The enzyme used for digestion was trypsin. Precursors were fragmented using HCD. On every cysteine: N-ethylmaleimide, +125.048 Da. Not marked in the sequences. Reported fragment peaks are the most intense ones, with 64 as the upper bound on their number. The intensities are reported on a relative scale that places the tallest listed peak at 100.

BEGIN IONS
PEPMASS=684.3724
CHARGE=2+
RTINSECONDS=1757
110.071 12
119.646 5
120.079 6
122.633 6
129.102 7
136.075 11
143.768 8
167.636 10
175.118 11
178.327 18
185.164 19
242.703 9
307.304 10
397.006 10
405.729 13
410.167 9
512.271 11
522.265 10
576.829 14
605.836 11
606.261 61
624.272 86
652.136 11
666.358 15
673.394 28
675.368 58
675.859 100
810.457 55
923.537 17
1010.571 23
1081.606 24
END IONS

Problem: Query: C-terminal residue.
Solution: Residue: arginine (R).

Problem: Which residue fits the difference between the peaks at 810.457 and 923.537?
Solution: Subtraction gives 113.080, which matches the residue mass of leucine or isoleucine (L/I) (113.084).

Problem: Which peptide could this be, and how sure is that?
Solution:
  QSAASIHGQTLVR [secure]

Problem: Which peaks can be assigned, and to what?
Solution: 110.071 = Imm-H | 175.118 = y1 | 405.729 = y7++ | 576.829 = y11++ | 673.394 = y6 | 675.368 = prec-H2O++ | 675.859 = prec-NH3++ | 810.457 = y7 | 923.537 = y8 | 1010.571 = y9 | 1081.606 = y10

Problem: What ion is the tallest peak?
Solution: Peak at m/z 675.859, assigned prec-NH3++: the whole peptide after loss of ammonia.

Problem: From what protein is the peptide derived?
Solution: RHTO0S04e12200g1_1 (RHTO0S_04e12200g, A0A061AX26, Rhodotorula toruloides), residues 162 to 174; it is shared, with other genes numbering 3.

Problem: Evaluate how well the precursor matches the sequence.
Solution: The calculated m/z is 684.3731, so the error is -1.1 ppm.